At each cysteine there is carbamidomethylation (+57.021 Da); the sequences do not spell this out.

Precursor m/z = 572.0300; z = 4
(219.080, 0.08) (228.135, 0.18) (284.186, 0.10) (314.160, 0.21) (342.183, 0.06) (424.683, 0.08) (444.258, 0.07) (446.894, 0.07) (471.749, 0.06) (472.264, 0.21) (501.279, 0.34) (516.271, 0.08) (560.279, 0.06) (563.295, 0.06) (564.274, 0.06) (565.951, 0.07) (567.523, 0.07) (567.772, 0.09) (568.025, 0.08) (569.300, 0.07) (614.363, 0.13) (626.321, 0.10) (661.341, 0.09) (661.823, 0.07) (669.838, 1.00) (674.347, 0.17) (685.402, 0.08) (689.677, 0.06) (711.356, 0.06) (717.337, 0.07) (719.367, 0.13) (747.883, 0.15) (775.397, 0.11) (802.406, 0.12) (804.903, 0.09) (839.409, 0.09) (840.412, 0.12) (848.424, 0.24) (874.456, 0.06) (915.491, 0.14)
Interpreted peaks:
y6 717.34
y10^2 569.30
y11^2 +N 626.32
y12^2 +S 669.84
y12^3 446.89
y13^2 +V 719.37
y14^2 +G 747.88
y15^2 +N 804.90
y16^2 +S 848.42
y16^3 565.95
y20^3 689.68
b2 +MS 219.08
y16-H2O^2 839.41
prec-H2O^4 567.52
prec-NH3^4 567.77
prec-NH3^4 isotope 568.03
Interpretation: MSTNGVSNGVSNGLHLHSNGFR
Chance of being right: 90%
Mods: none; Chemical formula: C94H149N33O32S; Precursor error: +6.2 ppm; Bonds covered: 9 of 21; Source protein: WD and tetratricopeptide repeats protein 1 (WDTC1, Q8N5D0); Position in protein: 323-344

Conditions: Sample: Homo sapiens. Digested with trypsin. Peptide fragmentation: HCD.